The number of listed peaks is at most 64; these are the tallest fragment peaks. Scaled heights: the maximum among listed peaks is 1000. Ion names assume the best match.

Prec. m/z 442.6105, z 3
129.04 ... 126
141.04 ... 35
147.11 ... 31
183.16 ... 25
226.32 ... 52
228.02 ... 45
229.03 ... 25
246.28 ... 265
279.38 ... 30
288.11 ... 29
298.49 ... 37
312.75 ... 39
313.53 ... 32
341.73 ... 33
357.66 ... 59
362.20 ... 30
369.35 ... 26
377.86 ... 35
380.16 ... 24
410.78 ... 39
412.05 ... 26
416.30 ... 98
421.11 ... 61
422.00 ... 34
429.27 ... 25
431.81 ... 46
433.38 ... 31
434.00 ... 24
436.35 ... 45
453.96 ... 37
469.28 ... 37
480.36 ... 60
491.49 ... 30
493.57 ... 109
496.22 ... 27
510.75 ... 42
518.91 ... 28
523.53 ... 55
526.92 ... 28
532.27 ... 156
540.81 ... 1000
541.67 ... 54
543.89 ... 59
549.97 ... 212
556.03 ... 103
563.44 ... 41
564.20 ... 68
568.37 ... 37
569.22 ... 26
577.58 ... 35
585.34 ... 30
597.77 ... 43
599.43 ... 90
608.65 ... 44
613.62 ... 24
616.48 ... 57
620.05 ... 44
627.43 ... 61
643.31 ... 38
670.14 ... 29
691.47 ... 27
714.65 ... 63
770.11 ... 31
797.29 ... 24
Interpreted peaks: y2 +VK at 246.28 | y7 at 714.65 | y10^2 +ISA at 493.57 | y11^2 +I at 549.97 | b11^2 at 540.81 | y1-H2O at 129.04 | y12^2 or y6-H2O at 599.43
Peptide matches: {"KVIISAPAKGDVK": "secure"}
Modifications: none; Chemical formula: C60H108N16O17; Calculated monoisotopic mass: 1324.8078 Da; Bonds covered: 4 of 12; Protein: Glyceraldehyde-3-phosphate dehydrogenase (gap, A0A5D0WNV3); Species: Acetobacterium wieringae; Precursor neutral mass: 1324.810 Da; Residues whose order the peaks leave open: K1-V2, I4-A6, P7-D11, V12-K13

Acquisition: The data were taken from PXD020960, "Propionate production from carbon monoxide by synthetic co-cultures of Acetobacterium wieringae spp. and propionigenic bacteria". Species in the dataset: Acetobacterium wieringae and Anaerotignum neopropionicum DSM 3847. Sample conditions: strain: Acetobacterium wieringae strain JM + Anaerotignum neopropionicum DSM 3847; material: cell pellet; treatment: carbon monoxide with 20 mM acetate; medium: basal medium with 1 mM formate, 0.1 g/L yeast extract, 20 mM acetate, CO/N2/CO2 (50:30:20) headspace; time: day 4; extract: SDS lysate, in-gel trypsin digest; fraction: gel slice 2. Enzyme: trypsin. Fragmentation by CID; spectra measured on LTQ Orbitrap. Low-resolution MS/MS; allow 0.5 m/z on fragment masses.